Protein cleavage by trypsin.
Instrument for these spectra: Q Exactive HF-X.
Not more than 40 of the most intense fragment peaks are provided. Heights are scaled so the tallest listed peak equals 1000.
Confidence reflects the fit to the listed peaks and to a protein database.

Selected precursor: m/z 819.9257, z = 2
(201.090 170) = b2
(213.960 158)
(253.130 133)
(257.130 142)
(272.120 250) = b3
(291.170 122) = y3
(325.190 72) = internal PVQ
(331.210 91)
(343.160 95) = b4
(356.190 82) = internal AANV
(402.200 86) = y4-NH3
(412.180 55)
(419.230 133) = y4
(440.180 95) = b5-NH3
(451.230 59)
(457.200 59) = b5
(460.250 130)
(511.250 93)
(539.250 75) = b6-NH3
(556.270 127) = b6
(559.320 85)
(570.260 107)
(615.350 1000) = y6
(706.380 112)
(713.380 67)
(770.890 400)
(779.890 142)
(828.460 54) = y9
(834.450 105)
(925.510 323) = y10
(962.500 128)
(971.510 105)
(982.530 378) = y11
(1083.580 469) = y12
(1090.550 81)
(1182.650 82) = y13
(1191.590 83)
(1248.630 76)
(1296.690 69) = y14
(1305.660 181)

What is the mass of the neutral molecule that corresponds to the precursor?
Evaluating 2 × (m/z − 1.00728) gives 1637.837 Da.

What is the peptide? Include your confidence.
- AEAANVTGPGGVPVQGSK (confident, 99%)

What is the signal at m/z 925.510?
Peak m/z 925.510 -> y10: the last 10 residues (PGGVPVQGSK), charge 1+.

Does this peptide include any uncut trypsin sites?
No missed sites.

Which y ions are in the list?
y3, y4, y6, y9, y10, y11, y12, y13 and y14.

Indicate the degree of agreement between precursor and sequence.
Calc. m/z 819.9259, error -0.3 ppm.